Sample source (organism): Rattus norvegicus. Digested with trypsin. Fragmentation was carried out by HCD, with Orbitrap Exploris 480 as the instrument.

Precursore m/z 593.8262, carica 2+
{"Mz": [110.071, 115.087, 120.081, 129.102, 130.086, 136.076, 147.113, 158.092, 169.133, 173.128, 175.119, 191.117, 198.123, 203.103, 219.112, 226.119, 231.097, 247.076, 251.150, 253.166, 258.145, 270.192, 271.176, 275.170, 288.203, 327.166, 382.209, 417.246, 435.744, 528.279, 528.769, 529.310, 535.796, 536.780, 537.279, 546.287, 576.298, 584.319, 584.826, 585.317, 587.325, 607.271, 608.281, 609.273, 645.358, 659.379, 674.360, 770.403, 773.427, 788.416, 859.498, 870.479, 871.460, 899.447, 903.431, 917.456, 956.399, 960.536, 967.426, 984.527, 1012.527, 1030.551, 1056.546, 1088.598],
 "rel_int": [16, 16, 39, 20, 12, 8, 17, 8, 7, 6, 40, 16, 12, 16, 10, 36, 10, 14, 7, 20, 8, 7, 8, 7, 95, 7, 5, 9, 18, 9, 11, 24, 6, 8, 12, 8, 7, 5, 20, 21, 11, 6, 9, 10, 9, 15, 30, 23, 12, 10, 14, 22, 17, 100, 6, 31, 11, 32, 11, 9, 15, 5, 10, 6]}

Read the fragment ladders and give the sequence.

Precursor at m/z 593.8262 and 2+, hence neutral mass 1185.638 Da.

The y series goes from the C-terminus, and its starting value is water plus a proton (19.018):
y1 175.119: +156.101 = R
y2 288.203: +113.084 = L/I
y3 417.246: +129.043 = E
y4 546.287: +129.041 = E
y6 788.416: +242.129 = a gap (could be E + L/I, or K + N, in either order)
y7 917.456: +129.040 = E
Taking the last y ion from MH+ leaves 269.19 = a gap (could be L/I + R, in either order)

b series | from N-terminus | start H+ (1.007):
b2 270.192: +269.185 = a gap (could be L/I + R, in either order)
b4 528.279: +258.087 = perhaps E + E
b6 770.403: +242.124 = a gap (could be E + L/I, or K + N, in either order)
b7 899.447: +129.044 = E
b8 1012.527: +113.080 = L/I
From the final b ion to the whole peptide (MH+ minus water): 156.11 = R

Joining the ladders at b 528.279 and y 788.416: 129.04 = E
Joining the ladders at b 528.279 and y 546.287: 113.09 = L/I

From these steps alone: [gap 269.185]EELEELR. Any L could be I.

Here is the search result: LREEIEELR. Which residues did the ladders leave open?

- LR: calculated 269.185, observed 269.185
Whole peptide: calculated 1185.635 Da, measured 1185.638.

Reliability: 99%
Fragment ions: [(158.09, "y_1-NH3"), (175.12, "y_1"), (253.17, "b_2-NH3"), (270.19, "b_2"), (271.18, "y_2-NH3"), (288.20, "y_2"), (382.21, "b_3-NH3"), (417.25, "y_3"), (528.28, "b_4"), (528.77, "y_8-NH3 2+"), (537.28, "y_8 2+"), (546.29, "y_4"), (584.83, "prec-H2O 2+"), (585.32, "prec-NH3 2+"), (770.40, "b_6"), (788.42, "y_6"), (899.45, "b_7"), (917.46, "y_7"), (1012.53, "b_8")]